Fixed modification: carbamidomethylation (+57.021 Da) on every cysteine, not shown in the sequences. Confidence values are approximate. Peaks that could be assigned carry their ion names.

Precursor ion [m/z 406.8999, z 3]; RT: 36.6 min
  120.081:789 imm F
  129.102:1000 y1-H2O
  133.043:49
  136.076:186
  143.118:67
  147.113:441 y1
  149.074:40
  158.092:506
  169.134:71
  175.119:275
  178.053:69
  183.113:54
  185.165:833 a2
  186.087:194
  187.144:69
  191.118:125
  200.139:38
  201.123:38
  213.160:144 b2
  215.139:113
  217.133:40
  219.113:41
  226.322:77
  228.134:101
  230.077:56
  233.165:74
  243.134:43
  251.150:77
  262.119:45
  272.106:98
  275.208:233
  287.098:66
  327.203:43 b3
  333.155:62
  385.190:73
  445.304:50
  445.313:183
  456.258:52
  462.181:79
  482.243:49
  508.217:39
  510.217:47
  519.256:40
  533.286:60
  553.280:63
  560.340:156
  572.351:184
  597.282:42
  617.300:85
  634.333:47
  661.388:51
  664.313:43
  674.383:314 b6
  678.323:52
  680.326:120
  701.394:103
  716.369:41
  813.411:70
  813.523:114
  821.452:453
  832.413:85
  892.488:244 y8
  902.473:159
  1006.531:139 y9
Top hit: LVNIFSGMPLK
Estimated probability: 25%

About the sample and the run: Sample species: Rattus norvegicus. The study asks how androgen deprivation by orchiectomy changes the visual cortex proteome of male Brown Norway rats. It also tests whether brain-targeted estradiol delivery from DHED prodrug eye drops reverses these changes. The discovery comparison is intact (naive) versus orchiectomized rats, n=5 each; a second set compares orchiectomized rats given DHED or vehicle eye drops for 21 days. Conditions of this sample: strain: Brown Norway; material: visual cortex; treatment: orchiectomy. Proteolytic enzyme: trypsin. Mass spectrometer used: Orbitrap Exploris 480.